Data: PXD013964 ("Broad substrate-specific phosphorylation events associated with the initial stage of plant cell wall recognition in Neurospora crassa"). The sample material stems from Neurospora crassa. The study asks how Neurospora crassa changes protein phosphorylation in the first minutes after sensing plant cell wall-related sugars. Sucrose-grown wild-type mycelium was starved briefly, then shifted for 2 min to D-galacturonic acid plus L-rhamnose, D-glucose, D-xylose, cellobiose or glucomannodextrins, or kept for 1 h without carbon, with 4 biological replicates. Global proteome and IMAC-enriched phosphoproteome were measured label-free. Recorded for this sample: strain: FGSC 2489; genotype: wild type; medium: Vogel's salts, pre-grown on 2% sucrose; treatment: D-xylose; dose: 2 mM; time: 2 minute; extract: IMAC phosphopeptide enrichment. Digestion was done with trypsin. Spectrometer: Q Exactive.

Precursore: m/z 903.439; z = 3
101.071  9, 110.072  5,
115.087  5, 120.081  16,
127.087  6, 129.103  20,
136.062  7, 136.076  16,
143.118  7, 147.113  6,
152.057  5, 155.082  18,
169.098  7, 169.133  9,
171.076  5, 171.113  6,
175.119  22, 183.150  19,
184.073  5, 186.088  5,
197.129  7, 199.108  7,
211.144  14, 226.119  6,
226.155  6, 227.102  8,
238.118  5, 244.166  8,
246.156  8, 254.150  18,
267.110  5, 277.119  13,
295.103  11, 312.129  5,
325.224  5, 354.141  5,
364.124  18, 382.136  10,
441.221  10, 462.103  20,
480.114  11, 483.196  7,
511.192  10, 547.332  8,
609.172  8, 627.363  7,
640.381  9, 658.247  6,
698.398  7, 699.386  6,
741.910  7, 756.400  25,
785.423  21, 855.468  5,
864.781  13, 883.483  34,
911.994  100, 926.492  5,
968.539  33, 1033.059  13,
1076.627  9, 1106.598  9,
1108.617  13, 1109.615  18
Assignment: QGS(ph)GSFEIGPVSSSSQPISRPTPIGR (0.75); or QGSGS(ph)FEIGPVSSSSQPISRPTPIGR (0.25)
Positional isomers that this scan does not fully resolve.
Protein: Stress response protein nst1 (nst1, Q7S8V3)
Residues: 954-979
Interpreted peaks (first sequence): [(101.071, "a1"), (120.081, "F immonium"), (127.087, "internal-GP-CO"), (143.118, "internal-IG-CO"), (155.082, "internal-GP"), (169.133, "internal-PV-CO"), (171.113, "internal-IG"), (175.119, "y1"), (183.150, "internal-PI-CO"), (186.088, "b2"), (197.129, "internal-PV"), (199.108, "internal-PT"), (211.144, "internal-PI"), (226.119, "internal-QP"), (254.150, "internal-GPV"), (277.119, "internal-FE"), (312.129, "b4-H3PO4"), (480.114, "b5-NH3"), (547.332, "y10++"), (640.381, "y6"), (698.398, "y13++"), (741.910, "y14++"), (785.423, "y15++"), (883.483, "y17++"), (911.994, "y18++"), (968.539, "y19++"), (1033.059, "y20++"), (1076.627, "y10-NH3"), (1106.598, "y21++")]